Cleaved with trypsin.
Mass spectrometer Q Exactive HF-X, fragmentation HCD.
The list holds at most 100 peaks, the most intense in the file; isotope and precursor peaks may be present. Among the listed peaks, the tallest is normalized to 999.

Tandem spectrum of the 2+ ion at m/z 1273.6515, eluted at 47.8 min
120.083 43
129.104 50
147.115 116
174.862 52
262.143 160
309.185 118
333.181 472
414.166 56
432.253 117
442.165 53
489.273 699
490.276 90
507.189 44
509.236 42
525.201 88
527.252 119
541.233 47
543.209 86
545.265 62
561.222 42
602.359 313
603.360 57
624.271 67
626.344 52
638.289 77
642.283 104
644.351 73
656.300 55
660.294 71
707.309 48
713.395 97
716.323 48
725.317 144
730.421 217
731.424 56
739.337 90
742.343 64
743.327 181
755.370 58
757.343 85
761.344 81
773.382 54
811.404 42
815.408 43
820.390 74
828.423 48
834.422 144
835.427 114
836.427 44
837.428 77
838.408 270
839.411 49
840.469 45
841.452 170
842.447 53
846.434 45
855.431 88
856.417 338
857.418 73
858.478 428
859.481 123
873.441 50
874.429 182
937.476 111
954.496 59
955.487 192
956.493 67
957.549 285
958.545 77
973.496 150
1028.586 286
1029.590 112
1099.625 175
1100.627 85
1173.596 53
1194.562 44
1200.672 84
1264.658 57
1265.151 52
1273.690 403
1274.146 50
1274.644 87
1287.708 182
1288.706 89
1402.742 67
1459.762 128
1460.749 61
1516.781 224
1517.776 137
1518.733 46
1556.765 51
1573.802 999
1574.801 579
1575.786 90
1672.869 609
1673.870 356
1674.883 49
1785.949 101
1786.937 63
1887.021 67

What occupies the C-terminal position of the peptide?
It is lysine (K).

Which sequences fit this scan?
1) VTEN[+0.9840]GGTTIVGGGDSTAAVQQLGVADK [0.95]

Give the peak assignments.
  129.104 y1-18
  147.115 y1
  262.143 y2
  333.181 y3
  432.253 y4
  489.273 y5
  490.276 y5 isotope
  541.233 b6-18
  602.359 y6
  603.360 y6 isotope
  642.283 b7-18
  644.351 y13(2+)
  660.294 b7
  713.395 y7-17
  730.421 y7
  731.424 y7 isotope
  743.327 b8-18
  761.344 b8
  828.423 y18-17(2+)
  840.469 y8-18
  841.452 y8-17
  846.434 a9
  856.417 b9-18
  857.418 b9-18 isotope
  858.478 y8
  859.481 y8 isotope
  874.429 b9
  955.487 b10-18
  956.493 b10-18 isotope
  957.549 y9
  958.545 y9 isotope
  973.496 b10
  1028.586 y10
  1029.590 y10 isotope
  1099.625 y11
  1100.627 y11 isotope
  1173.596 y25(2+)
  1200.672 y12
  1287.708 y13
  1288.706 y13 isotope
  1402.742 y14
  1459.762 y15
  1516.781 y16
  1517.776 y16 isotope
  1556.765 y17-17
  1573.802 y17
  1574.801 y17 isotope
  1672.869 y18
  1673.870 y18 isotope
  1674.883 y18 2nd isotope
  1785.949 y19
  1887.021 y20